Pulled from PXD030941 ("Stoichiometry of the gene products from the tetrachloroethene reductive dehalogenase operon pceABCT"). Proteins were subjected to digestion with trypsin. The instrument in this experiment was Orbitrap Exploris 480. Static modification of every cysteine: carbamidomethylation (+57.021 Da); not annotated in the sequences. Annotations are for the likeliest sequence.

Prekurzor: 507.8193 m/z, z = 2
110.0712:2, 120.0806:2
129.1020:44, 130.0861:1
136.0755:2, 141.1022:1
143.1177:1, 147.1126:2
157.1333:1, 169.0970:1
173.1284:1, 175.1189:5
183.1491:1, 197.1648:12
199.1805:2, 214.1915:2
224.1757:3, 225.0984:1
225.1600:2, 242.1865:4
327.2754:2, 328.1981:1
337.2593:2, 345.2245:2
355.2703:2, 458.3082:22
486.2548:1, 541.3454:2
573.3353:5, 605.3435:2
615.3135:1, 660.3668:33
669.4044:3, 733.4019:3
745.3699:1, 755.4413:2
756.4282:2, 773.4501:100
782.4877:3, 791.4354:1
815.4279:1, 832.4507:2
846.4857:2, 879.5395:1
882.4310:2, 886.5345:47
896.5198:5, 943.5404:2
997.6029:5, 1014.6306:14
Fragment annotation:
175.1189 → y1
214.1915 → a2
224.1757 → b2-H2O
225.1600 → b2-NH3
242.1865 → b2
327.2754 → a3
328.1981 → y3-NH3
337.2593 → b3-H2O
345.2245 → y3
355.2703 → b3
458.3082 → y4
573.3353 → y5
660.3668 → y6
755.4413 → y7-H2O
756.4282 → y7-NH3
773.4501 → y7
886.5345 → y8
1014.6306 → precursor
Sequence: KIISDLGLR
ID confidence: 99%
Not ruled out: nothing close
Calculated monoisotopic mass: 1013.6233 Da
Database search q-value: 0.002